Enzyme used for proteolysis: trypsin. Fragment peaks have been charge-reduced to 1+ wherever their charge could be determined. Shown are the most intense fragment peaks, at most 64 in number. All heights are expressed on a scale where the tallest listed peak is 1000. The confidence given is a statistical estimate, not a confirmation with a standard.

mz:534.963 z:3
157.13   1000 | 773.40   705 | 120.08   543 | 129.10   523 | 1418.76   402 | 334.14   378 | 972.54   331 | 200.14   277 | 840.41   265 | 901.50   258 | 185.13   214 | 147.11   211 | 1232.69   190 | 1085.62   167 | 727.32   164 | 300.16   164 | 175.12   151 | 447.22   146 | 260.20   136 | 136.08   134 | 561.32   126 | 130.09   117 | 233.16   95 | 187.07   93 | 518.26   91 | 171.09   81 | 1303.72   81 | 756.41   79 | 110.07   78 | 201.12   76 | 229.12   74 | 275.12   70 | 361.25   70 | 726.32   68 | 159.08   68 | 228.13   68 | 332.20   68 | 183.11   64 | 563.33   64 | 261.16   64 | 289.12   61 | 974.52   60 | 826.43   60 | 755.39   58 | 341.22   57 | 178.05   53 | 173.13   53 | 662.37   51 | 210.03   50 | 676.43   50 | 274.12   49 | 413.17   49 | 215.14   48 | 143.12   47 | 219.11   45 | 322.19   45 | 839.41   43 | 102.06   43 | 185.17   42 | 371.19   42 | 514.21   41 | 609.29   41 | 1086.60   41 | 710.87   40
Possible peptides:
1) AIDAFLAKPDAETLK (0.99)
Mods: none; Chemical formula: C73H119N17O23; Explained intensity: 77%; Bonds covered: 11 of 14; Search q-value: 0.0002
Interpreted peaks:
- y_1, 147.11
- y_2, 260.20
- y_3, 361.25
- y_5, 561.32
- y_7, 773.40
- y_8, 901.50
- y_9, 972.54
- y_10, 1085.62
- y_11, 1232.69
- y_12, 1303.72
- y_13, 1418.76
- b_2, 185.13
- b_3, 300.16
- b_4, 371.19
- b_5, 518.26
- y_1-H2O, 129.10
- y_1-NH3, 130.09
- y_7-H2O, 755.39
- a_2, 157.13
- internal-DA-CO, 159.08
- internal-DA, 187.07
- internal-AK, 200.14
- internal-ID-CO, 201.12
- internal-TL, 215.14
- internal-AF, 219.11
- internal-ID, 229.12
- internal-FL-CO, 233.16
- internal-FL, 261.16
- internal-AFL, 332.20
- internal-DAF, 334.14
- internal-PDAE, 413.17
- internal-IDAF, 447.22
- internal-PDAET, 514.21
- Imm-E, 102.06
- Imm-F, 120.08